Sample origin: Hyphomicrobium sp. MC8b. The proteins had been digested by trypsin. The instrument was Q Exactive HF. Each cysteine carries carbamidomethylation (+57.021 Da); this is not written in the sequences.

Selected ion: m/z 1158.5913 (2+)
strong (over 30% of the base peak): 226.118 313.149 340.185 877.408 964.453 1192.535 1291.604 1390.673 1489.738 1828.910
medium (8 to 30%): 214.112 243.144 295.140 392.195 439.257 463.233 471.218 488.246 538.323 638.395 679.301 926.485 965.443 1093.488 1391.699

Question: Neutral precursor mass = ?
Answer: 2315.168 Da, the result of (m/z minus 1.00728) times 2.

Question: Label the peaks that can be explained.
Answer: 243.14 [int NK]; 340.19 [int PEL]; 392.20 [y(3)]; 463.23 [y(4)]; 471.22 [b(5)-NH3]; 488.25 [b(5)]; 679.30 [y(6)]; 877.41 [y(8)]; 926.49 [b(9)]; 964.45 [y(9)]; 1093.49 [y(10)]; 1192.54 [y(11)]; 1291.60 [y(12)]; 1390.67 [y(13)]; 1489.74 [y(14)]; 1828.91 [y(17)]

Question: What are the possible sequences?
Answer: ASSNKPELVVVVESPTSEANMK (confidence 99%)